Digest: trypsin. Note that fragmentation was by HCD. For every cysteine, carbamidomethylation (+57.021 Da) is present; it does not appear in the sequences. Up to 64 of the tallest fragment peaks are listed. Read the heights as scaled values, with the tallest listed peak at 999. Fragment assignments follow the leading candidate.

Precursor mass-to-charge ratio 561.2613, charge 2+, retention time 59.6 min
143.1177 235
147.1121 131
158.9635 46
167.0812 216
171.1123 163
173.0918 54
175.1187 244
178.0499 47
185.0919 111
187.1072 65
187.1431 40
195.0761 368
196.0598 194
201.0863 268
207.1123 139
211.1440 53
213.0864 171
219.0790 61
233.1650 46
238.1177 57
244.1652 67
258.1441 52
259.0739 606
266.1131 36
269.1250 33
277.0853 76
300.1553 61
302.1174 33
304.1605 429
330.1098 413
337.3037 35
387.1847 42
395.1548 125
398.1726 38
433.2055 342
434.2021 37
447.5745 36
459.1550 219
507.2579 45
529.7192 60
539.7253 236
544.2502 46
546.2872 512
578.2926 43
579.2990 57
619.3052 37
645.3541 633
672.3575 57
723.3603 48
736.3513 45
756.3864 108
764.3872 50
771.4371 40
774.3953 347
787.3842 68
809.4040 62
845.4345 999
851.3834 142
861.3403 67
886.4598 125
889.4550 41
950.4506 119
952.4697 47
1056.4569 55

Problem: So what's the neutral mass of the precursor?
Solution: 1120.508 Da [(m/z − 1.00728) × 2].

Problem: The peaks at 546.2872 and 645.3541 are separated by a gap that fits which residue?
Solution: It works out to 99.0669, which fits valine (V) (residue mass 99.0684).

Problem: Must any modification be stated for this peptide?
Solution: Yes. Modification entry: oxidation on M2.

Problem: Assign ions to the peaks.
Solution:
- y1, 175.12
- y2, 304.16
- y3, 433.21
- y4, 546.29
- y5, 645.35
- y6, 774.40
- y7, 845.43
- b2, 277.09
- y6-H2O, 756.39
- b2-CH4SO, 213.09
- b2-H2O, 259.07
- b3-H2O, 330.11
- b4-H2O, 459.16
- internal-AE-CO, 173.09
- internal-AE, 201.09
- internal-M(ox)A, 219.08
- internal-AEV, 300.16

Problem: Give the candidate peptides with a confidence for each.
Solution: EM(ox)AEVLEER
Probability: 99%
Other contenders: none

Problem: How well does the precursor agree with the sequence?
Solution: The calculated m/z equals 561.2608; accordingly, the error equals +0.9 ppm.